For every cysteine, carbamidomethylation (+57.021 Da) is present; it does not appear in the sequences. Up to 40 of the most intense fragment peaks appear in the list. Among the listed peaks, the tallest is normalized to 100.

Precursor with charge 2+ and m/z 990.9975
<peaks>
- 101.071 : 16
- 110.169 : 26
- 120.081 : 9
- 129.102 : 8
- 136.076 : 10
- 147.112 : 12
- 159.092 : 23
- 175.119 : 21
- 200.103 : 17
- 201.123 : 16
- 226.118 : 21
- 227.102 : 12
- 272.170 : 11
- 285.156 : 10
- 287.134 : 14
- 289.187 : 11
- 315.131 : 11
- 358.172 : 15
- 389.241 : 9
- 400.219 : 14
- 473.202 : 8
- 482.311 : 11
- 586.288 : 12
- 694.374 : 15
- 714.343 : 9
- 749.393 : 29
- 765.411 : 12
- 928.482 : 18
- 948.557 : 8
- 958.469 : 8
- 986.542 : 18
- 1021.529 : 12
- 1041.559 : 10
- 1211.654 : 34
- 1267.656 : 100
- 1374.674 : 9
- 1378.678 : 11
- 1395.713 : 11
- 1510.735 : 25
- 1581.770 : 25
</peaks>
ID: ISAQADQPELYASFALEK, 0.99
PTMs: none
Formula: C89H137N21O30
Intensity explained: 64%
Cleavages seen: 11 of 17
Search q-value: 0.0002
Taxon: Marchantia polymorpha
Measured neutral mass: 1979.980 Da
Ion assignments: y1 147.112, y3 389.241, y6 694.374, y7 765.411, y8 928.482, y9 1041.559, y11 1267.656, y12 1395.713, y13 1510.735, y14 1581.770, b2 201.123, b4 400.219, b6 586.288, b7 714.343, y1-H2O 129.102, y12-NH3 1378.678, int AQ 200.103, int QP 226.118, int PE 227.102, int SAQ 287.134, int QAD 315.131, int SAQA 358.172, imm Q 101.071, imm F 120.081, imm Y 136.076

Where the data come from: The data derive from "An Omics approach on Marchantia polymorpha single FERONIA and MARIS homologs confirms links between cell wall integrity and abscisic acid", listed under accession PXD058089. The origin of the sample is Marchantia polymorpha. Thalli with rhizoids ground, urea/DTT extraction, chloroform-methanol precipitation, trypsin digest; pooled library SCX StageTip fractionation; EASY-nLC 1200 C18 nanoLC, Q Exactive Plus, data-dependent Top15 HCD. Experimental condition: run type: fraction series; material: thallus with rhizoids; pooled conditions: Tak-1, Tak-2, Mpfer-1, Mpmri-1; extract: strong cation exchange fractionation; fraction: SCX fraction 5. The protease used was trypsin. Peptides were fragmented with HCD and the spectra were recorded on Q Exactive Plus.